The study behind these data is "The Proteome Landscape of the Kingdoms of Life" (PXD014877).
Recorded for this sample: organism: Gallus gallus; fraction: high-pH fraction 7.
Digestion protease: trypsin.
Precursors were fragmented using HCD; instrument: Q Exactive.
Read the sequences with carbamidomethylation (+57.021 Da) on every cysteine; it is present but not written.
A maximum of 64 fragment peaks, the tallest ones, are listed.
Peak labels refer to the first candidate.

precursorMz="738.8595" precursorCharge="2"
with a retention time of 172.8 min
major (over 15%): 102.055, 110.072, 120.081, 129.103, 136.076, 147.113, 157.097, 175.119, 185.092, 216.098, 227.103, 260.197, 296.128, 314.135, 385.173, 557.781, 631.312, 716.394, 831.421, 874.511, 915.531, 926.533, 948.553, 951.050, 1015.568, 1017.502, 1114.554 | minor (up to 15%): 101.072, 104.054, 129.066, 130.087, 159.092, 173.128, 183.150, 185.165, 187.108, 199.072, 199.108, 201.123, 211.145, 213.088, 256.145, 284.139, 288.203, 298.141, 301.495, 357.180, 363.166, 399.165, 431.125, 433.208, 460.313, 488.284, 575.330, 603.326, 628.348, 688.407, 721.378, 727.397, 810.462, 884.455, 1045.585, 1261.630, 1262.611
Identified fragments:
mz,ion
175.12,y1+ +R
288.20,y2+ +L
488.28,y4+ +EA
716.39,y6+ +ID
831.42,y7+ +D
1017.50,y8+ +W
1114.55,y9+ +P
557.78,y9++
1261.63,y10+ +F
631.31,y10++
216.10,b2+ +TN
363.17,b3+ +F
199.07,b2-NH3+
399.17,int PWD
102.06,imm. E
120.08,imm. F
159.09,imm. W
Shortlist:
* TNFPWDIDEALR: 0.99
Mods: none
Formula: C67H97N17O21
Calculated mass: 1475.7045 Da
Explained intensity: 41%
Backbone bonds with an ion: 8 of 11
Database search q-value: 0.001
Stretches of unproven order: T1-N2, I7-D8, E9-A10